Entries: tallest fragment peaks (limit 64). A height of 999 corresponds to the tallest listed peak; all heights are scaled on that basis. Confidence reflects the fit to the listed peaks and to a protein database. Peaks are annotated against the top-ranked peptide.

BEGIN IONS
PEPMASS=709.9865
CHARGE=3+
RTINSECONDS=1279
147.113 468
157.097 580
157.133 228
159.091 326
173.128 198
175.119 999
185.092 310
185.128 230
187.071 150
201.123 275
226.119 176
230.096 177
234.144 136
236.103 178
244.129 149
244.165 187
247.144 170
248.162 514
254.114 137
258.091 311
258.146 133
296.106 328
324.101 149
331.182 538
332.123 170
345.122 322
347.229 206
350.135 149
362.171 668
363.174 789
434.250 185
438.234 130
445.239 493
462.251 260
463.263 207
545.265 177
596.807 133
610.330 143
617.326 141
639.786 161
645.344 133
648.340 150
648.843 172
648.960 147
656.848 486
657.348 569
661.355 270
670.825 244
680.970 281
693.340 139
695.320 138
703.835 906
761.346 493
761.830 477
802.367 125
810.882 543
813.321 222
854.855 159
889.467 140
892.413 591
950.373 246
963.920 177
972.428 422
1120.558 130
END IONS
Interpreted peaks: 157.097 (a2), 175.119 (y1), 185.092 (b2), 331.182 (y5^2), 345.122 (b3), 445.239 (y7^2), 545.265 (y4-17), 639.786 (y10^2), 661.355 (y5), 680.970 (y16^3), 695.320 (y11-17^2), 703.835 (y11^2), 761.346 (y12^2), 802.367 (y13-17^2), 810.882 (y13^2), 889.467 (y7), 892.413 (y14^2), 963.920 (y15-17^2), 972.428 (y15^2)
Candidate: SPC(cam)YVDKNC(cam)DLDVAC(cam)RR, near certain
Mods: carbamidomethylation on C3, carbamidomethylation on C9 and carbamidomethylation on C15; Theoretical neutral mass: 2126.9296 Da; Precursor error: +3.8 ppm; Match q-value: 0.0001; Protein: Aldehyde dehydrogenase, dimeric NADP-preferring (ALDH3A1, P30838); Location: 215-231; Species: Homo sapiens; Precursor neutral mass: 2126.938 Da

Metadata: Sample from Homo sapiens. Recorded for this sample: strain: VM-CUB-1; material: cultured cells; genotype: empty vector control; health: urothelial carcinoma; medium: DMEM GlutaMAX with 10% fetal calf serum. Proteolysis was carried out with trypsin. How were the spectra acquired? On Q Exactive, using HCD.